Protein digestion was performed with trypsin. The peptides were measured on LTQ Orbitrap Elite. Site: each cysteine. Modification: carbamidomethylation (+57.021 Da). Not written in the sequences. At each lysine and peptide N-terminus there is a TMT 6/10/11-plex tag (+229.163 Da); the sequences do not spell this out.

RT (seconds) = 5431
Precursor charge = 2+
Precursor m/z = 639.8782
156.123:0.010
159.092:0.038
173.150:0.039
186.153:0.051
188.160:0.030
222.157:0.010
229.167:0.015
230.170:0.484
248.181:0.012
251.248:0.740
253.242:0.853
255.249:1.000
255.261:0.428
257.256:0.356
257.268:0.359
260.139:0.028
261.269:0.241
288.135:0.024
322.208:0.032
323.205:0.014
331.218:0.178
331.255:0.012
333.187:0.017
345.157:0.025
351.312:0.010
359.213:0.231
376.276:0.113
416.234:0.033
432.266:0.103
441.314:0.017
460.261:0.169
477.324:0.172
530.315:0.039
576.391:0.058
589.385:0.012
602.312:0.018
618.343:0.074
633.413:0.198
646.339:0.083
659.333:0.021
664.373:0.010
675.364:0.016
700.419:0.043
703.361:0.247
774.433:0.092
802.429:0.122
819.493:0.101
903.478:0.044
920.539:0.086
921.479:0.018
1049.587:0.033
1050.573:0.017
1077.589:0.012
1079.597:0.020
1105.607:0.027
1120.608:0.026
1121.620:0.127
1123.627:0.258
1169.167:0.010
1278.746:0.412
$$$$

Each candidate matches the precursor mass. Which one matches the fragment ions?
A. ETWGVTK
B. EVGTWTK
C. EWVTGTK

Which one? A, ETWGVTK. Number of matched b and y ions: 12 for A, 6 for B and 6 for C.

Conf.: 0.99
Fragment ions:
159.092,immonium W
230.170,cleaved tag
331.218,a1
345.157,TWG internal
359.213,b1
376.276,y1
432.266,a2
460.261,b2
477.324,y2
576.391,y3
618.343,a3
633.413,y4
646.339,b3
675.364,a4
703.361,b4
774.433,a5
802.429,b5
819.493,y5
903.478,b6
920.539,y6
1278.746,precursor